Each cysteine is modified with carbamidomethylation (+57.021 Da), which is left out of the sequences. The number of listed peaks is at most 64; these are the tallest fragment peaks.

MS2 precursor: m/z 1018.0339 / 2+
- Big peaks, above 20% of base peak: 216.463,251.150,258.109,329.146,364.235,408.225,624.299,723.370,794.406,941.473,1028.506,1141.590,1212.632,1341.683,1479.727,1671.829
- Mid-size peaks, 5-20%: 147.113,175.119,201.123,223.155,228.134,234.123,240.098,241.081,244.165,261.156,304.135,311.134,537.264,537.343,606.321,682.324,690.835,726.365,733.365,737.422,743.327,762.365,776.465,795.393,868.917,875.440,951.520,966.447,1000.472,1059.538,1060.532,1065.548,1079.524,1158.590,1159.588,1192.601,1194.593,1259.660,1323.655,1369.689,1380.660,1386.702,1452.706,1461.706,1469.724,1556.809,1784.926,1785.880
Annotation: 147.113: y1+ +K; 875.440: y7+; 1671.829: y15+; 1784.926: y16+ +L; 251.150: b2+ +LH; 364.235: b3+ +L; 223.155: a2+
Top hit: LHLPADDVVSIIEEVEEK - 0.90
Theoretical neutral mass: 2034.0521 Da
Precursor mass error: +0.6 ppm
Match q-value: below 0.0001
Taxon: Bos taurus
Measured neutral mass: 2034.053 Da
Order not shown by the fragments: L1-H2, P4-I11, I12-E17

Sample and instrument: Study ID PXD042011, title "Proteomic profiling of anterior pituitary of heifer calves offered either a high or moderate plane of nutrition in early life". The biological material was derived from Bos taurus. Sample conditions: material: anterior pituitary; time: 21 weeks of age. Protein cleavage by trypsin. Instrument: Q Exactive HF (fragmentation by HCD).